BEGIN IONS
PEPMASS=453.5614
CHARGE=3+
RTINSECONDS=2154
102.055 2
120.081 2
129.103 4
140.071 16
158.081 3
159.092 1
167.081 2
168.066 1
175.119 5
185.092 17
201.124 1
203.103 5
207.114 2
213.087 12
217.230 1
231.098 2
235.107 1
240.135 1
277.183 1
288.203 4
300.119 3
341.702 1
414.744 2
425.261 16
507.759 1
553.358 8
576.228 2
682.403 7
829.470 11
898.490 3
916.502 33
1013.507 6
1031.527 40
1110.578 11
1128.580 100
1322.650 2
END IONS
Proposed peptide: ETPDSFEKHIR [high]
Modified residues: none
Formula: C59H91N17O20
Monoisotopic mass: 1357.6626 Da
Mass error: -0.2 ppm
Intensity explained: 82%
Cleavages seen: 9 of 10
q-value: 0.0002
From protein: Nuclear pore complex protein Nup88 (NUP88, Q99567)
Species: Homo sapiens
Neutral mass: 1357.662 Da
Order taken from the database: E1-T2
Annotated peaks: 102.055 (a1+), 120.081 (immonium F), 175.119 (y1+), 203.103 (a2+), 207.114 (int. SF-CO), 213.087 (b2-H2O+), 231.098 (b2+), 235.107 (int. SF), 277.183 (y4++), 288.203 (y2+), 300.119 (int. PDS), 341.702 (y5++), 425.261 (y3+), 507.759 (y8-NH3++), 553.358 (y4+), 576.228 (int. PDSFE), 682.403 (y5+), 829.470 (y6+), 898.490 (y7-H2O+), 916.502 (y7+), 1031.527 (y8+), 1110.578 (y9-H2O+), 1128.580 (y9+)

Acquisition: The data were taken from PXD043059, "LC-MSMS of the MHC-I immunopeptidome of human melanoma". The sample is from Homo sapiens. Sample details: extract: MHC class I immunoprecipitated peptides. These are peptides measured without any protease digest. For these measurements the instrument was orbitrap.